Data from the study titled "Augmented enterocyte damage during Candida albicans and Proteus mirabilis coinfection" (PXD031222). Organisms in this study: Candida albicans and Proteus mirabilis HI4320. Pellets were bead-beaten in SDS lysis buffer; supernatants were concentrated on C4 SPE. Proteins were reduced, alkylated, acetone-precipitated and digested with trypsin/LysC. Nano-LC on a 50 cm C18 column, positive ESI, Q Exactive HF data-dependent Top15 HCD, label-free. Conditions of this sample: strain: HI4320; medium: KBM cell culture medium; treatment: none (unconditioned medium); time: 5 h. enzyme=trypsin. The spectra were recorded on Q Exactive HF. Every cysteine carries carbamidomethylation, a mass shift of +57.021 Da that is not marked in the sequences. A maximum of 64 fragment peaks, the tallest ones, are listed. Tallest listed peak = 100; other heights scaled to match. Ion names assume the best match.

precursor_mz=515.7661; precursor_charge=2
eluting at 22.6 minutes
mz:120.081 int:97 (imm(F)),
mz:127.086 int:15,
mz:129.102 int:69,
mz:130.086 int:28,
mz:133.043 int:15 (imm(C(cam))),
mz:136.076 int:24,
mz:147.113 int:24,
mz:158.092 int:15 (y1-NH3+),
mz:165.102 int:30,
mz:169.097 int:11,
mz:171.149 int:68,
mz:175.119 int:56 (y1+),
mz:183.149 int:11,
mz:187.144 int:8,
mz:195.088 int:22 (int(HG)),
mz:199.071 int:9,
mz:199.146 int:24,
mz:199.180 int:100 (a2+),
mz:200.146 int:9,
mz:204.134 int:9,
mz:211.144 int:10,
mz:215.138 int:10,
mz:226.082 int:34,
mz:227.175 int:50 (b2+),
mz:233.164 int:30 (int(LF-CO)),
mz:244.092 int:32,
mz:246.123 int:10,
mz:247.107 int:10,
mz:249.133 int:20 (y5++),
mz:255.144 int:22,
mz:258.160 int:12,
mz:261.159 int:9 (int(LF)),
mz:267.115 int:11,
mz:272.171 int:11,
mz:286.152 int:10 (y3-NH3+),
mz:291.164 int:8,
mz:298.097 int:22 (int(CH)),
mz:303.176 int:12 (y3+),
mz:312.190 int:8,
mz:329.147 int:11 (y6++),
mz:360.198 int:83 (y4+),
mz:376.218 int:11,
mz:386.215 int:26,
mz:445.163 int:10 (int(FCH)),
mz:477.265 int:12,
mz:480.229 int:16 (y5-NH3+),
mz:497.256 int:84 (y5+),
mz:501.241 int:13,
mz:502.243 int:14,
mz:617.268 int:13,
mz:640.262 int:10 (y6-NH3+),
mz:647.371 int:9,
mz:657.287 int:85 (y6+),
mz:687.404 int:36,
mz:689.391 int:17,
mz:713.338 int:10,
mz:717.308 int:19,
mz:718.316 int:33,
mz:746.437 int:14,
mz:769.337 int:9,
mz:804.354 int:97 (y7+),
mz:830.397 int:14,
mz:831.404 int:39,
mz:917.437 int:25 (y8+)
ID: ILFCHGGAR (prob. 0.99)
PTMs: only the fixed ones
Elemental formula: C45H71N15O11S
Precursor error: -0.2 ppm
Matched intensity: 52%
Bond coverage: 7 of 8
From protein: Phosphoserine aminotransferase (serC, B4ET24)
Residues: 69-77
Precursor neutral mass: 1029.518 Da